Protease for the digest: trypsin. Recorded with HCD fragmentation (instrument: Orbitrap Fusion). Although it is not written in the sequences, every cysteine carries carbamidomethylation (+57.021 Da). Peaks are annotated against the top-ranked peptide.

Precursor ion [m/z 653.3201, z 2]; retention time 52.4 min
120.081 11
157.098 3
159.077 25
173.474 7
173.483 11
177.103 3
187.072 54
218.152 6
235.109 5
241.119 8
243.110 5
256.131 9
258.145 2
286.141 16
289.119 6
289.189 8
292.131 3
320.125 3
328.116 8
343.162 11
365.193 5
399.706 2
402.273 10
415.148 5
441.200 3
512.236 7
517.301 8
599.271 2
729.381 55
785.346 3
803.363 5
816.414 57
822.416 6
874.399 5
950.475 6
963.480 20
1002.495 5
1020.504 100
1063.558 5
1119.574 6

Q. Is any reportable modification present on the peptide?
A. Negative.

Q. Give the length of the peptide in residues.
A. 13 residues in total.

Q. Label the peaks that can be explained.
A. 218.15 -> y_2 +AK | 289.19 -> y_3 +A | 402.27 -> y_4 +L | 517.30 -> y_5 +D | 729.38 -> y_7 +PD | 365.19 -> y_7^2+ | 816.41 -> y_8 +S | 963.48 -> y_9 +F | 1020.50 -> y_10 +G | 1119.57 -> y_11 +V | 187.07 -> b_2 +DA | 286.14 -> b_3 +V | 343.16 -> b_4 +G | 399.71 -> y_8-H2O^2+ | 1002.50 -> y_10-H2O | 159.08 -> a_2 | 258.15 -> a_3 | 157.10 -> int VG | 235.11 -> int FS | 292.13 -> int GFS | 328.12 -> int PDD | 415.15 -> int SPDD | 441.20 -> int PDDL | 512.24 -> int PDDLA | 120.08 -> Imm-F

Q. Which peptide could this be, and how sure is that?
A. DAVGFSPDDLAAK
Posterior probability: 0.99
Alternative assignments: none close

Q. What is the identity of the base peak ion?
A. The peak at m/z 1020.504 is y_10: the last 10 residues (GFSPDDLAAK), charge 1+.